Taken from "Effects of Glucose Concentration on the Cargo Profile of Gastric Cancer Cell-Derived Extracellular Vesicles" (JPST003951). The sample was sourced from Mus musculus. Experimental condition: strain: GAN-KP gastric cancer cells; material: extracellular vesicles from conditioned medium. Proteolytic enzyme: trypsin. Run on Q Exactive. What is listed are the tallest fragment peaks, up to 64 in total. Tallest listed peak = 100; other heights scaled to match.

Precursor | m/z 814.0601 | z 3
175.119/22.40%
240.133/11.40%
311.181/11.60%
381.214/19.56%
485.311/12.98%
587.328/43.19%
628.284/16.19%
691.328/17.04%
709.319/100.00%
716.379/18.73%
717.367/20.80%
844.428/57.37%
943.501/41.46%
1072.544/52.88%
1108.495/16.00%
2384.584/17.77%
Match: EFRFEPSSQM[+15.9949]IEVQEGQNLR
Match confidence: 90%
Mods: oxidation on M10
Formula: C104H162N30O36S
Monoisotopic mass: 2439.1489 Da
Precursor mass error: +3.9 ppm
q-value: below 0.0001
Species: Mus musculus
Order not shown by the fragments: E1-Q9, G16-L19
Assigned peaks: 844.428 y7, 1072.544 y9, 587.328 y5, 943.501 y8, 175.119 y1, 716.379 y6, 691.328 b5-H2O, 628.284 b10++, 1108.495 b9